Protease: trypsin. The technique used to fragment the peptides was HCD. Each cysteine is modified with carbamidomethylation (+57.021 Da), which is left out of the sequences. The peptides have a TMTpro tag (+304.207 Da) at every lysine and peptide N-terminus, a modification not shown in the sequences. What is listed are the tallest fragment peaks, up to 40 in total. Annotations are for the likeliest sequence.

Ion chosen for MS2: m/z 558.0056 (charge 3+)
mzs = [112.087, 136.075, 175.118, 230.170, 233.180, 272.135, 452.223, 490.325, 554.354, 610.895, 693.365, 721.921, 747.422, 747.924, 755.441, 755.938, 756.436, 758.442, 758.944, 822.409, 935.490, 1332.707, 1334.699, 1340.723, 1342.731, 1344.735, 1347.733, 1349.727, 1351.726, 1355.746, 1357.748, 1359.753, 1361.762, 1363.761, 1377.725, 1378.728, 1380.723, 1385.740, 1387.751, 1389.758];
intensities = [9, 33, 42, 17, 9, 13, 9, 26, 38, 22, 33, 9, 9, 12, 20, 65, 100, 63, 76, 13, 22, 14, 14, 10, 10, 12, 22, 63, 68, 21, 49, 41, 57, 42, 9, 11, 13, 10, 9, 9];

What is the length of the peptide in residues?
Residues: 8.

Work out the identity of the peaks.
{"112.087": "Imm-R-NH3", "136.075": "Imm-Y", "175.118": "y1", "272.135": "y2-NH3", "452.223": "y3", "490.325": "b3²⁺", "554.354": "b4²⁺", "610.895": "b5²⁺", "693.365": "y5", "822.409": "y6", "935.490": "y7"}

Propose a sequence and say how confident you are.
KLEQLYNR
Confidence: 0.99

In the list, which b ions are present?
b3, b4 and b5.

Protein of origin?
DCN1-like protein 1 (DCUN1D1, Q96GG9), residues 64 to 71.

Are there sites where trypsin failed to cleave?
1; cleavage was missed after K1.

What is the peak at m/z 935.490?
The annotation at m/z 935.490 is y7, which stands for the last 7 residues (LEQLYNR), charge 1+.